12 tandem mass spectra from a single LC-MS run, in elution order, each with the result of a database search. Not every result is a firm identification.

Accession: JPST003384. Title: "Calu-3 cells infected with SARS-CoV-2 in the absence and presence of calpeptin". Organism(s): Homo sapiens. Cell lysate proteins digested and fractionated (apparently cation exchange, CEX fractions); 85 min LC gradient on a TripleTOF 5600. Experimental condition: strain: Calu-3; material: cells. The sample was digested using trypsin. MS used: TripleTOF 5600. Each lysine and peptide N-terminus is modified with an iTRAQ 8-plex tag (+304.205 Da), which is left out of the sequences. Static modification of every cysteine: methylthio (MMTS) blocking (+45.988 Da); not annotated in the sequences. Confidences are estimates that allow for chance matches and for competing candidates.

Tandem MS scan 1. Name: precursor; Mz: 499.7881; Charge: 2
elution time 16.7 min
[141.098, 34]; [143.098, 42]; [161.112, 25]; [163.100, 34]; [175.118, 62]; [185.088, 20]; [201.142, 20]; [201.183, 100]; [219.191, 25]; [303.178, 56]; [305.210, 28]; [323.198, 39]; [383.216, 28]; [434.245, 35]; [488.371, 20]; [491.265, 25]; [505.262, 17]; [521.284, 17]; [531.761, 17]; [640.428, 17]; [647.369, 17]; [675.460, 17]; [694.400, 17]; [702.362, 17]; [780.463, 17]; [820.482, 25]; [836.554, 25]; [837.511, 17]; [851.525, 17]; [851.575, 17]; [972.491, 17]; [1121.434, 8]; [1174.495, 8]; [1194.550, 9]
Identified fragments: none made
Sequence: not identified

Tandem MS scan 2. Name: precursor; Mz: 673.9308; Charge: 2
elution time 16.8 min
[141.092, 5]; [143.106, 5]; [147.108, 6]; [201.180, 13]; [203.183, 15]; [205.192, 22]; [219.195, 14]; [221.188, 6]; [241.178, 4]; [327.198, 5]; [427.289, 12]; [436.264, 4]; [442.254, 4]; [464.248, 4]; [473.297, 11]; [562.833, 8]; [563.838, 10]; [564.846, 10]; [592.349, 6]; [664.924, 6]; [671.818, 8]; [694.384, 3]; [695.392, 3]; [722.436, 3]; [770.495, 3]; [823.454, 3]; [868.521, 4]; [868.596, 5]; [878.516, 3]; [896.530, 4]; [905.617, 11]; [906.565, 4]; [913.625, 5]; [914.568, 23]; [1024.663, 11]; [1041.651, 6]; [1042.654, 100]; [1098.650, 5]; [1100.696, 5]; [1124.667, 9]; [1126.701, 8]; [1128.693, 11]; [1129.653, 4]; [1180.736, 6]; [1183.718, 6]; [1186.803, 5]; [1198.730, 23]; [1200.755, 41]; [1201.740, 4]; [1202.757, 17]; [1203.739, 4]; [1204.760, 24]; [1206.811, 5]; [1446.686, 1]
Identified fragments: none made
Sequence: none found

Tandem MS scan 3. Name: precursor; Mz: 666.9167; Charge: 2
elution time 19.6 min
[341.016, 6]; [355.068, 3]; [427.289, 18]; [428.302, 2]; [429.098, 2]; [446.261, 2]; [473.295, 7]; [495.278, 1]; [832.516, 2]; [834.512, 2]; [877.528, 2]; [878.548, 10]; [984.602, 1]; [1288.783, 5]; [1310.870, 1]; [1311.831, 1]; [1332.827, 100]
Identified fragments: none made
Sequence: unknown

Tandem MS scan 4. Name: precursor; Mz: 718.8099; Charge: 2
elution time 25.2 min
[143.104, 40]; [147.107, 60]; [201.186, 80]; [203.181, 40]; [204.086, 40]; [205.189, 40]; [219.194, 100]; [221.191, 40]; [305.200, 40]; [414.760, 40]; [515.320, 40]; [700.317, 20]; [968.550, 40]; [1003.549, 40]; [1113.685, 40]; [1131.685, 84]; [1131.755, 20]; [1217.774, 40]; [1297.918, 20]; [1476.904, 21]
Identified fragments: none made
Sequence: unknown

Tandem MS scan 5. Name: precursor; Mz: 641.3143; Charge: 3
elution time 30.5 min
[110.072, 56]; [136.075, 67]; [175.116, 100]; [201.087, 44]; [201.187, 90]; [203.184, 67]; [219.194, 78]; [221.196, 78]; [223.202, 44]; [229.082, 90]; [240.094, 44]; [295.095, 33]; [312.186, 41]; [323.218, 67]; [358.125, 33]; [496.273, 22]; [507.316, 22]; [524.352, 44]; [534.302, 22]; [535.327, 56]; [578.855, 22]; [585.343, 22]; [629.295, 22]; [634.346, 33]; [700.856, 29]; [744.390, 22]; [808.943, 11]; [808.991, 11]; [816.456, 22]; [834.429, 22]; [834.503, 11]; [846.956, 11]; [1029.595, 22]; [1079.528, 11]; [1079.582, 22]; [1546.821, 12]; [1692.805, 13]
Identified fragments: none made
Sequence: unassigned

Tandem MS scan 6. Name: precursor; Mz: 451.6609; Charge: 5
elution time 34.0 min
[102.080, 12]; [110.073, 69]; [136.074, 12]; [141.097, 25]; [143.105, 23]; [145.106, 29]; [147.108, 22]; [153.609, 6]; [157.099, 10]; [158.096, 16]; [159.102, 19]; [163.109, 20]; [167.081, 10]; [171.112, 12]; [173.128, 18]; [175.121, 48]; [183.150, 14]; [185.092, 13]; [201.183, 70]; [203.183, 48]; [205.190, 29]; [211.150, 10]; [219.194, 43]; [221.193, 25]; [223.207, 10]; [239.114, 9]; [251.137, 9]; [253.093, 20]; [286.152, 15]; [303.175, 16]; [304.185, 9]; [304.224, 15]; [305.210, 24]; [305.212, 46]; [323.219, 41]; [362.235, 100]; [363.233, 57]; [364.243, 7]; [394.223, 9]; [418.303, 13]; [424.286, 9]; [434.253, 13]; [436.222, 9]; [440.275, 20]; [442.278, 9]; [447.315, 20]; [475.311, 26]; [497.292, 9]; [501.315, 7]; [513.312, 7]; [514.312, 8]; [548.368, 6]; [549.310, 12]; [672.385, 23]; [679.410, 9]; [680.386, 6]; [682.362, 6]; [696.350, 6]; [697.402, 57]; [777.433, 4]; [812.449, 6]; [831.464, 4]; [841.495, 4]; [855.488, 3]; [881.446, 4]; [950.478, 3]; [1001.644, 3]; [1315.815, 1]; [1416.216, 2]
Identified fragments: none made
Sequence: unidentified

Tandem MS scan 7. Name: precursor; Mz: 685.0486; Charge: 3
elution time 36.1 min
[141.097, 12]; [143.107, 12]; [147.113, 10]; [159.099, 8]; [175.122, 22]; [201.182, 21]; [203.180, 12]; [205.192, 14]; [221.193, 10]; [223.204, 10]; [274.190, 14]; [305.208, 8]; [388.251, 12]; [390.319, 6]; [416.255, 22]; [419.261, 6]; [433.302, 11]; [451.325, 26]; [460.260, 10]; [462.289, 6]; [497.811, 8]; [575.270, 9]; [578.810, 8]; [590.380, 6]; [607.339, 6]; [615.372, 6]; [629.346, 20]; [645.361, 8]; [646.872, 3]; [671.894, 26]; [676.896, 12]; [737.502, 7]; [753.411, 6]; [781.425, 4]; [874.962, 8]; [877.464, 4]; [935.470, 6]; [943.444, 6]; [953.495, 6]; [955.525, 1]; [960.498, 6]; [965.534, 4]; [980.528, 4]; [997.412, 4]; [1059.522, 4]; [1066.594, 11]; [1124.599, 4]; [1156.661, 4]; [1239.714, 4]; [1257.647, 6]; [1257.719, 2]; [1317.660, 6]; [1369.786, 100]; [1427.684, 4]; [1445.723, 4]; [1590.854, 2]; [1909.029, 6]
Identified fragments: 175.122 -> y1 +R | 274.190 -> y2 +V | 460.260 -> y4 +GE | 575.270 -> y5 +D | 1059.522 -> y9 | 737.502 -> b1 +K | 497.811 -> b3(2+) +QE | 943.444 -> y8-NH3
Sequence: KQEVQAWDGEVR
Estimated confidence: leaning, 70%
Runners-up: something unlisted (doubtful, 30%)

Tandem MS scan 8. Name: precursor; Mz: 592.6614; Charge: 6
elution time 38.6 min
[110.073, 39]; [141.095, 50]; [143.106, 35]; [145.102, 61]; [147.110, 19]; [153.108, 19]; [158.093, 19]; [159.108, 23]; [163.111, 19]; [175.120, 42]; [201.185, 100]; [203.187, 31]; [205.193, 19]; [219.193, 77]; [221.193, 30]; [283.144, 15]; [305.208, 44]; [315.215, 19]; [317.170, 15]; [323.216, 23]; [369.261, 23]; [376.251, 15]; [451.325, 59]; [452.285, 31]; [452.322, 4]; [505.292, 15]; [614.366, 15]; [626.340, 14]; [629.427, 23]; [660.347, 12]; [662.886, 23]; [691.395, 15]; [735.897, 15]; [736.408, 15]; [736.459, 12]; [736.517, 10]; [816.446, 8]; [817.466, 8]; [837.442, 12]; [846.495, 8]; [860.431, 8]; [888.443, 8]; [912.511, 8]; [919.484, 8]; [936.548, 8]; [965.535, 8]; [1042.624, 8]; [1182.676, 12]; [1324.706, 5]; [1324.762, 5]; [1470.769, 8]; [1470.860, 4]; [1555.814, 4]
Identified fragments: none made
Sequence: no peptide assigned

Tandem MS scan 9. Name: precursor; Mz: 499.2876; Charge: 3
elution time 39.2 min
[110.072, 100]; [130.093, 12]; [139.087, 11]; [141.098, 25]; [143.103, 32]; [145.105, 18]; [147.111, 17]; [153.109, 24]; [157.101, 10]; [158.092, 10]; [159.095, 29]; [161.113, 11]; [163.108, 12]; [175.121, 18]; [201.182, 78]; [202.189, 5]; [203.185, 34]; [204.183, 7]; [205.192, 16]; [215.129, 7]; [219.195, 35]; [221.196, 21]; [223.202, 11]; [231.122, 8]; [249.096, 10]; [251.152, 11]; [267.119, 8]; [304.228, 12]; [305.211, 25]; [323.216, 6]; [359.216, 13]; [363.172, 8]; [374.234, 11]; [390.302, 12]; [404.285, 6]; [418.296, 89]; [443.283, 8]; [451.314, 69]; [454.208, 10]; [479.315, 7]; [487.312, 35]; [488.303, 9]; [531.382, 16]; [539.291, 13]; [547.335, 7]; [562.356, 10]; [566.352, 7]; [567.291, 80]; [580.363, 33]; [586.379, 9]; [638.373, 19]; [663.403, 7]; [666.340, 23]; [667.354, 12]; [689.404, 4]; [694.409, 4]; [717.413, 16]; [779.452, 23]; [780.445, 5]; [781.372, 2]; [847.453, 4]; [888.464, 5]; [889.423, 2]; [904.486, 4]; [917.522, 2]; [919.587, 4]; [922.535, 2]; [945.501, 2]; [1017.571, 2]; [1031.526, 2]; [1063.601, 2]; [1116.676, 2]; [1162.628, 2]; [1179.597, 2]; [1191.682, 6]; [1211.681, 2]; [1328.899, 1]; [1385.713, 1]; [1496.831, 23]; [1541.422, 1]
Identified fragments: none made
Sequence: none found

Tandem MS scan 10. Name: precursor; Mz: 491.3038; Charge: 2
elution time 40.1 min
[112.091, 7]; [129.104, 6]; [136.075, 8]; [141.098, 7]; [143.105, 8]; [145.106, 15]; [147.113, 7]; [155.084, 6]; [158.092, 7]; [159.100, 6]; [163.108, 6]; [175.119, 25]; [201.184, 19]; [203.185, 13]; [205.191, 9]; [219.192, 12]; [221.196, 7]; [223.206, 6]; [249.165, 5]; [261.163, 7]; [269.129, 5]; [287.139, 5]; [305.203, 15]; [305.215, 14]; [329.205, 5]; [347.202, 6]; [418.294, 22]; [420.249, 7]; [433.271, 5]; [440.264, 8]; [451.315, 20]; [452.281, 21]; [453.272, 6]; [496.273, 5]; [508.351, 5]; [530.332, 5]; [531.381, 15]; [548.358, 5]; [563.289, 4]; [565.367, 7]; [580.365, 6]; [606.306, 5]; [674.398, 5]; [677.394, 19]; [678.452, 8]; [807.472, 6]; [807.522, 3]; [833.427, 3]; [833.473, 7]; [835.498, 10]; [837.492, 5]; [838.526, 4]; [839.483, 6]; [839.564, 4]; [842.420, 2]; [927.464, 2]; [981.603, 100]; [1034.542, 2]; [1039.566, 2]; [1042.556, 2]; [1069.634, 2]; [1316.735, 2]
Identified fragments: none made
Sequence: no peptide assigned

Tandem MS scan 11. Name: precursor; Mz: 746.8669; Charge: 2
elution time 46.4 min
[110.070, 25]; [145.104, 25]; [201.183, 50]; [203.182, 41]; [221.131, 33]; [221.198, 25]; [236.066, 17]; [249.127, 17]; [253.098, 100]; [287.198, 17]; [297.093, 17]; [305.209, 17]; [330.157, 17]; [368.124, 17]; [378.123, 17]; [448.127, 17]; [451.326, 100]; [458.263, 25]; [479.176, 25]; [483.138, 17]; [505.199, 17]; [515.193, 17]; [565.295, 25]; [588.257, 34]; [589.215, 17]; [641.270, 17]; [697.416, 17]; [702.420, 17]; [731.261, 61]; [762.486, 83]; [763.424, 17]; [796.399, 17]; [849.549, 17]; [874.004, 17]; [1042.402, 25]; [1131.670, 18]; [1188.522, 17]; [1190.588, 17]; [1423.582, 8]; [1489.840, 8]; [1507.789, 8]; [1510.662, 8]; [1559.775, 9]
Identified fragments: none made
Sequence: no confident match

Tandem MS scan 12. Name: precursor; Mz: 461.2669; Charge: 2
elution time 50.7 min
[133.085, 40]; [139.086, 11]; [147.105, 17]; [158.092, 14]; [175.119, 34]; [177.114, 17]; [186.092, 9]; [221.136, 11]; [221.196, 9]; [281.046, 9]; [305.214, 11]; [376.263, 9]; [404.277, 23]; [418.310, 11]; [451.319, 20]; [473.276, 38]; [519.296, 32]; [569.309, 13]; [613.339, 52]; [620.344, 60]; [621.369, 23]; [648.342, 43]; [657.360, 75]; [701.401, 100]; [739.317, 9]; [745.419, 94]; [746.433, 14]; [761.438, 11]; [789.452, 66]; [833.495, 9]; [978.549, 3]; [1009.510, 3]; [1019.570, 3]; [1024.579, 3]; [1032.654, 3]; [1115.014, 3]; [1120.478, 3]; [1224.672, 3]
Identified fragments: none made
Sequence: unassigned